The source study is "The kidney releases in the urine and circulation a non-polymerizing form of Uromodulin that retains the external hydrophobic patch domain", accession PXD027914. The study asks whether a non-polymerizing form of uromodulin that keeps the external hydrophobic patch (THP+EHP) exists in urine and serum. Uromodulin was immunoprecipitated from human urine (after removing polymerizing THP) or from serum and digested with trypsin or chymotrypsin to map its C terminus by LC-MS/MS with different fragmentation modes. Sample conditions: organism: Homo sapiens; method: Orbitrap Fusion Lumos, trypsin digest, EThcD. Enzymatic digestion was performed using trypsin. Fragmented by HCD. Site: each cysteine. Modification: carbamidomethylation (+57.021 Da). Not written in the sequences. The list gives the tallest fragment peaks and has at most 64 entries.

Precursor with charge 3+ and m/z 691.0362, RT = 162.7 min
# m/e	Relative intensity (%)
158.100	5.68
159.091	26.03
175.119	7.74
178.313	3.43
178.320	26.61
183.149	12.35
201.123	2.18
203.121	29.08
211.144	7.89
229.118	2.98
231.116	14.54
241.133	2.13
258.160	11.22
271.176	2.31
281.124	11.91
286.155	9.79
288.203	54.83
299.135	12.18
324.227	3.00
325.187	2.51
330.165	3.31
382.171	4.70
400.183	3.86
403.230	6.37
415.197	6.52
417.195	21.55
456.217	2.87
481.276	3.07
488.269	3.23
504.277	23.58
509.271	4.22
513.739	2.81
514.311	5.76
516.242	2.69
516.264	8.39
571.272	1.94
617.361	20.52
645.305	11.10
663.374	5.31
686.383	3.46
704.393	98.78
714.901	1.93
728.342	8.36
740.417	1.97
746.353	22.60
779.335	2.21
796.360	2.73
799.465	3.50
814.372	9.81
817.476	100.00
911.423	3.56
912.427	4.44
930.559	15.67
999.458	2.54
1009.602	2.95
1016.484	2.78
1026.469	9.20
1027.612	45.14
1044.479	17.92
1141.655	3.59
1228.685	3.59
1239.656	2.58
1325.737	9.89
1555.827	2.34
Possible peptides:
* MVWVETPSNPLLSLTDLR | 0.99
Modifications: none
Intensity explained: 90%
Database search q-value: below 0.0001
Order not shown by the fragments: M1-V2
Peak identities:
175.119	y1
288.203	y2
403.230	y3
504.277	y4
617.361	y5
704.393	y6
817.476	y7
930.559	y8
1027.612	y9
514.311	y9²⁺
1141.655	y10
1228.685	y11
1325.737	y12
663.374	y12²⁺
1555.827	y14
231.116	b2
417.195	b3
516.264	b4
645.305	b5
746.353	b6
1044.479	b9
271.176	y2-NH3
686.383	y6-H2O
799.465	y7-H2O
1009.602	y9-H2O
728.342	b6-H2O
912.427	b8-H2O
1026.469	b9-H2O
203.121	a2
488.269	a4
1016.484	a9
183.149	int(PL-CO)
201.123	int(LS)
211.144	int(PL)
229.118	int(VE)
258.160	int(VW-CO)
281.124	int(PSN-H2O)
286.155	int(VW)
299.135	int(PSN)
324.227	int(PLL)
325.187	int(NPL)
330.165	int(VET)
400.183	int(TPSN)
415.197	int(WVE)
509.271	int(PSNPL)
516.242	int(WVET)
159.091	Imm-W